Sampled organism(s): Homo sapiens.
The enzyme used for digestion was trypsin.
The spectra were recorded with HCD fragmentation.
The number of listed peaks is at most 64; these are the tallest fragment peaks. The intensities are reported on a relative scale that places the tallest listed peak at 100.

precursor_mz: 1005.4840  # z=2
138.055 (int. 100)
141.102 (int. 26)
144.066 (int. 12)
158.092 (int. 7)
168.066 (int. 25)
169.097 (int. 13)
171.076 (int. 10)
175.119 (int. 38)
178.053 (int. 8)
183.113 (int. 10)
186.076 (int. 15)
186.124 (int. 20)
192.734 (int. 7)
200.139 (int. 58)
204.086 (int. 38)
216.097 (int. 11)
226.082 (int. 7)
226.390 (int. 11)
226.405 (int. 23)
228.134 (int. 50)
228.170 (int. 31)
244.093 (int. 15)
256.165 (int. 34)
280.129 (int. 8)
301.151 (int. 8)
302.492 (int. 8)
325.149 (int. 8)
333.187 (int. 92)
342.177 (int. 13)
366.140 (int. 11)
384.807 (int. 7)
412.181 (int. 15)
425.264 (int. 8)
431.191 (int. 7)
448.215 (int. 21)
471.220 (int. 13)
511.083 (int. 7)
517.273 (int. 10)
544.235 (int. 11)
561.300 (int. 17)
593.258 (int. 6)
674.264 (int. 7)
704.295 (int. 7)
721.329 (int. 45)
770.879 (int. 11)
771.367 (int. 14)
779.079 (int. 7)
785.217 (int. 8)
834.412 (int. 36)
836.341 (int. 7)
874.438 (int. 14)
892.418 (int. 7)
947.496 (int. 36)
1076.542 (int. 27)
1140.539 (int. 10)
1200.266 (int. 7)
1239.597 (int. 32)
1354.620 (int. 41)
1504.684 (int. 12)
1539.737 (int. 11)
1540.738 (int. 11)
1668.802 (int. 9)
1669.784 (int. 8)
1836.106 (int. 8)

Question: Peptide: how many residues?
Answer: Residues: 16.

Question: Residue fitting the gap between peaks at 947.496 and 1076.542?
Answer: Taking the difference yields 129.046, in agreement with glutamate (E), residue mass 129.043.

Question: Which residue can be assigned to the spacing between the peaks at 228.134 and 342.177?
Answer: The match is asparagine (N): gap 114.043, residue mass 114.043.

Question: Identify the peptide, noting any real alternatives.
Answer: {"NLNEK(cam)DYELLC(cam)LDGTR": "probable, 90%"}

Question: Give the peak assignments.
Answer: 158.092 -> y1-NH3 | 175.119 -> y1 | 200.139 -> a2 | 216.097 -> NE-CO internal | 226.082 -> NE-H2O internal | 228.134 -> b2 | 244.093 -> NE internal | 301.151 -> K(cam)D internal | 325.149 -> b3-NH3 | 333.187 -> y3 | 342.177 -> b3 | 431.191 -> y4-NH3 | 448.215 -> y4 | 471.220 -> b4 | 544.235 -> NEK(cam)D internal | 561.300 -> y5 | 593.258 -> EK(cam)DY internal | 704.295 -> y6-NH3 | 721.329 -> y6 | 771.367 -> b6 | 834.412 -> y7 | 947.496 -> y8 | 1076.542 -> y9 | 1239.597 -> y10 | 1354.620 -> y11 | 1539.737 -> y12 | 1540.738 -> y12 isotope | 1668.802 -> y13

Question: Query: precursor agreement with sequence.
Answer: theoretical_mz=1005.4835; error=+0.5 ppm.

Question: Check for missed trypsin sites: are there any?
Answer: No missed cleavages.